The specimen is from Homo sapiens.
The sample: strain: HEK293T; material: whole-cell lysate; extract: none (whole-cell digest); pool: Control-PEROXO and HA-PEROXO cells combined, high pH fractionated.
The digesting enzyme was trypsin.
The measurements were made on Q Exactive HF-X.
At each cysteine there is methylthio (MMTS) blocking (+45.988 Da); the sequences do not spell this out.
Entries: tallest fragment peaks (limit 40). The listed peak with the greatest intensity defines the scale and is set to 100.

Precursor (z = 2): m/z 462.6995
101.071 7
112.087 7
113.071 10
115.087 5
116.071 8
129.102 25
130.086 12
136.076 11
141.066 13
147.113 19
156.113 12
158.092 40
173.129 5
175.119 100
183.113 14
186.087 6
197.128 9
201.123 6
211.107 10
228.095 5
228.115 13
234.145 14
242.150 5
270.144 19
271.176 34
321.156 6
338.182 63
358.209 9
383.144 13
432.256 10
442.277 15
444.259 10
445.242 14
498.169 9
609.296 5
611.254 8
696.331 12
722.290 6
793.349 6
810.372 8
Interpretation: NAQLDCSK (confident)
Formula: C35H61N11O14S2; Theoretical neutral mass: 923.3841 Da; Precursor error: +0.4 ppm; Intensity explained: 27%; Bond coverage: 6 of 7; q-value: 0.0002; Organism: Homo sapiens
Peak identities: 101.071 Q immonium, 129.102 y1-H2O, 130.086 y1-NH3, 147.113 y1, 158.092 a2, 186.087 b2, 234.145 y2, 383.144 y3, 498.169 y4, 611.254 y5, 722.290 y6-NH3